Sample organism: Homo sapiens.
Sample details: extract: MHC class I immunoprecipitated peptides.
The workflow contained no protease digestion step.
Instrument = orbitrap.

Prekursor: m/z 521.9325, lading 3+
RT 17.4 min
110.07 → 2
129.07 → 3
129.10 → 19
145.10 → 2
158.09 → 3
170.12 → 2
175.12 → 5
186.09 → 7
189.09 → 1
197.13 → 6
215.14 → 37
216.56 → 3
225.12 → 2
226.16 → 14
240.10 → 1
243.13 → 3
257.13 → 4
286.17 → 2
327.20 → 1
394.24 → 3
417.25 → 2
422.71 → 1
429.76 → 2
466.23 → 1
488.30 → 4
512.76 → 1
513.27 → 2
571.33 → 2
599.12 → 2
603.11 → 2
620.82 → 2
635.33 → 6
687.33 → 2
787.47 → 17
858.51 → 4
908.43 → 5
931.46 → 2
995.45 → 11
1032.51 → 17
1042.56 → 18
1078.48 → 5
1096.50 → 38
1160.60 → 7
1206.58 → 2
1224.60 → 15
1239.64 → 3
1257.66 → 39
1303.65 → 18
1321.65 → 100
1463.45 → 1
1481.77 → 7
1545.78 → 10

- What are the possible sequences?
  EIPKTSGSEM[+15.9949]ANKR
How sure: 0.99
Also possible: none in contention

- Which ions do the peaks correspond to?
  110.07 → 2 none
129.07 → 3 none
129.10 → 19 none
145.10 → 2 none
158.09 → 3 y1-17
170.12 → 2 none
175.12 → 5 y1
186.09 → 7 AN internal
189.09 → 1 TS internal
197.13 → 6 none
215.14 → 37 a2
216.56 → 3 none
225.12 → 2 b2-18
226.16 → 14 PK internal
240.10 → 1 none
243.13 → 3 b2
257.13 → 4 none
286.17 → 2 none
327.20 → 1 PKT internal
394.24 → 3 none
417.25 → 2 y3
422.71 → 1 none
429.76 → 2 none
466.23 → 1 none
488.30 → 4 y4
512.76 → 1 none
513.27 → 2 none
571.33 → 2 y5-64
599.12 → 2 none
603.11 → 2 none
620.82 → 2 none
635.33 → 6 y5
687.33 → 2 none
787.47 → 17 none
858.51 → 4 none
908.43 → 5 y8
931.46 → 2 y9-64
995.45 → 11 y9
1032.51 → 17 y10-64
1042.56 → 18 none
1078.48 → 5 y10-18
1096.50 → 38 y10
1160.60 → 7 y11-64
1206.58 → 2 y11-18
1224.60 → 15 y11
1239.64 → 3 none
1257.66 → 39 y12-64
1303.65 → 18 y12-18
1321.65 → 100 y12
1463.45 → 1 none
1481.77 → 7 none
1545.78 → 10 none

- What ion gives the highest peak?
  The signal at m/z 1321.65 is annotated y12: the last 12 residues (PKTSGSEMANKR), charge 1+.